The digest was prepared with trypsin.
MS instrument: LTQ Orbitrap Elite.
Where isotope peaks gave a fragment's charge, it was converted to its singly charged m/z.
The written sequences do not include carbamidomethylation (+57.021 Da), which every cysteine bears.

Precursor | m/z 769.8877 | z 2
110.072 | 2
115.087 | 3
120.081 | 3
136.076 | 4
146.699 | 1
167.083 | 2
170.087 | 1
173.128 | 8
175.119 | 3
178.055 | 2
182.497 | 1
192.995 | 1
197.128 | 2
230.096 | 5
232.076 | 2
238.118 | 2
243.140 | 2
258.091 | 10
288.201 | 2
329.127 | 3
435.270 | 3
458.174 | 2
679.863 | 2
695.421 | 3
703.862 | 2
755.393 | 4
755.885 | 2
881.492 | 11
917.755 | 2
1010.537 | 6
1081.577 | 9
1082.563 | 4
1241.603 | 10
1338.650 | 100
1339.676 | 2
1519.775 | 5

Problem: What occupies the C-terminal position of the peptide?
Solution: R (arginine).

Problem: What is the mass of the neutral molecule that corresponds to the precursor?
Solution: Result 1537.761 Da; calc: (m/z − 1.00728) × 2.

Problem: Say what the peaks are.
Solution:
  1338.650 y11
  881.492 y7
  258.091 int PC
  1241.603 y10
  1081.577 y9
  173.128 a2
  1010.537 y8
  230.096 int PC-CO
  329.127 int PCA
  695.421 y5
  435.270 y3
  120.081 immonium F
  175.119 y1
  232.076 int CA
  288.201 y2

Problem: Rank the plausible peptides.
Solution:
  SLPCAEGEFIFLR | firm, 99%

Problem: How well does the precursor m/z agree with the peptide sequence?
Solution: Computed m/z 769.8872, giving +0.6 ppm error.